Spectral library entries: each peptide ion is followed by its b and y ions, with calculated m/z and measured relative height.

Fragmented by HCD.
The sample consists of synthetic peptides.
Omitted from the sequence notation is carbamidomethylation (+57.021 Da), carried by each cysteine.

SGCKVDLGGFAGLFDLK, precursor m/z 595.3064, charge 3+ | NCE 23
(145.06, 2%) b2,(147.11, 3%) y1,(260.20, 9%) y2,(305.09, 2%) b3,(318.19, 2%) y5 2+,(375.22, 5%) y3,(380.69, 3%) b7 2+,(382.22, 13%) y7 2+,(409.20, 4%) b8 2+,(433.19, 2%) b4,
(437.71, 11%) b9 2+,(455.76, 13%) y8 2+,(484.27, 4%) y9 2+,(511.24, 32%) b10 2+,(512.78, 3%) y10 2+,(522.29, 20%) y4,(532.25, 2%) b5,(546.76, 21%) b11 2+,(569.32, 2%) y11 2+,(575.27, 8%) b12 2+,
(631.81, 4%) b13 2+,(635.38, 12%) y5,(647.28, 8%) b6,(692.40, 100%) y6,(740.41, 2%) y14 2+,(760.37, 11%) b7,(762.86, 3%) b15 2+,(763.43, 67%) y7,(817.39, 11%) b8,(819.40, 2%) b16 2+,
(820.43, 4%) y15 2+,(848.94, 1%) y16 2+,(874.41, 49%) b9,(910.50, 7%) y8,(967.52, 7%) y9,(1021.48, 13%) b10,(1024.55, 6%) y10,(1149.54, 3%) b12

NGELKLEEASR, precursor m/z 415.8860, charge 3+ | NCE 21
(172.07, 13%) b2,(175.12, 4%) y1,(262.15, 14%) y2,(296.14, 1%) y5 2+,(301.11, 10%) b3,(333.19, 27%) y3,(352.68, 5%) y6 2+,(414.20, 1%) b4,(416.73, 39%) y7 2+,(462.23, 33%) y4,
(473.27, 100%) y8 2+,(537.79, 21%) y9 2+,(566.30, 90%) y10 2+,(591.27, 15%) y5,(704.36, 22%) y6

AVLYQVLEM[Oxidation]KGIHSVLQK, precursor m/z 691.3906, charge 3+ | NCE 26
(147.11, 15%) y1,(171.11, 45%) b2,(284.20, 45%) b3,(356.21, 10%) y6 2+,(447.26, 10%) b4,(574.36, 5%) y5,(578.83, 10%) y10 2+,(643.35, 15%) y11 2+,(699.89, 40%) y12 2+,(711.41, 10%) y6,
(749.43, 50%) y13 2+,(813.46, 55%) y14 2+,(894.99, 100%) y15 2+,(951.53, 80%) y16 2+,(963.53, 5%) b17 2+

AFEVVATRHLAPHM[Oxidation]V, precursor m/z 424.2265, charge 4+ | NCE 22
(118.09, 3%) y1,(219.11, 29%) b2,(250.12, 1%) y4 2+,(265.12, 8%) y2,(342.18, 1%) y6 2+,(348.16, 5%) b3,(375.55, 4%) b10 3+,(383.54, 4%) y10 3+,(399.22, 5%) b11 3+,(402.18, 3%) y3,
(416.56, 12%) y11 3+,(447.22, 3%) b4,(449.58, 22%) y12 3+,(477.26, 1%) b13 3+,(488.76, 1%) y8 2+,(492.60, 100%) y13 3+,(499.23, 24%) y4,(506.27, 5%) b9 2+,(526.27, 3%) b14 3+,(539.28, 8%) y9 2+,
(541.62, 71%) y14 3+,(562.81, 4%) b10 2+,(570.27, 5%) y5,(574.80, 39%) y10 2+,(598.33, 1%) b11 2+,(624.34, 53%) y11 2+,(673.87, 25%) y12 2+,(683.35, 3%) y6,(738.39, 5%) y13 2+